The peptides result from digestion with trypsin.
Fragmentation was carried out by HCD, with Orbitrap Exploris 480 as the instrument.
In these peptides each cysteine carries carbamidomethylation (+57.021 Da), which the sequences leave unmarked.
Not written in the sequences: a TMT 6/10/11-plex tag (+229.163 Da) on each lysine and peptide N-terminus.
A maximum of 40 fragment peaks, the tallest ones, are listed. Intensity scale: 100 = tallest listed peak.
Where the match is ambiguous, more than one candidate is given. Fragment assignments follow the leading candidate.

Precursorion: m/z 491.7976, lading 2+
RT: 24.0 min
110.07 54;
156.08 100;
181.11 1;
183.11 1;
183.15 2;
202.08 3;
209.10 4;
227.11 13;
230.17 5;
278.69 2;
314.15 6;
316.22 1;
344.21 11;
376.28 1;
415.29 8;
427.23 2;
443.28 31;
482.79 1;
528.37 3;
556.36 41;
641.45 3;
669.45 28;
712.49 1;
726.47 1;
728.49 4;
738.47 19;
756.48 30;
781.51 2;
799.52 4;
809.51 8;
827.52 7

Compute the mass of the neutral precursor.
Neutral mass: 981.581 Da; formula: (m/z − 1.00728) × 2.

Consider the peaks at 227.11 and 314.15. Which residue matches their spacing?
Gap: 87.04 | Match: serine (S) | Residue mass: 87.03

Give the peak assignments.
m/z 156.08: y1 +H
m/z 227.11: y2 +A
m/z 314.15: y3 +S
m/z 427.23: y4 +L
m/z 344.21: b1 +N
m/z 443.28: b2 +V
m/z 556.36: b3 +L
m/z 669.45: b4 +L
m/z 756.48: b5 +S
m/z 827.52: b6 +A
m/z 209.10: y2-H2O
m/z 738.47: b5-H2O
m/z 809.51: b6-H2O
m/z 316.22: a1
m/z 415.29: a2
m/z 528.37: a3
m/z 641.45: a4
m/z 728.49: a5
m/z 799.52: a6
m/z 482.79: prec-H2O²⁺
m/z 110.07: Imm-H
m/z 230.17: cleaved tag

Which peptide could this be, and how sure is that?
NVLLSAH - secure, 99%

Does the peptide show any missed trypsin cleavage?
None.

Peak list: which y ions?
y1, y2, y3 and y4.

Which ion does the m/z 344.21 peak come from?
m/z 344.21 corresponds to b1, i.e. the first residue (N), charge 1+.

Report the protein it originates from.
Isocitrate dehydrogenase [NADP] (EG352_06005, A0AAD1DVL9, Chryseobacterium indologenes), residues 248 to 254 (other genes whose proteins hold it: 5).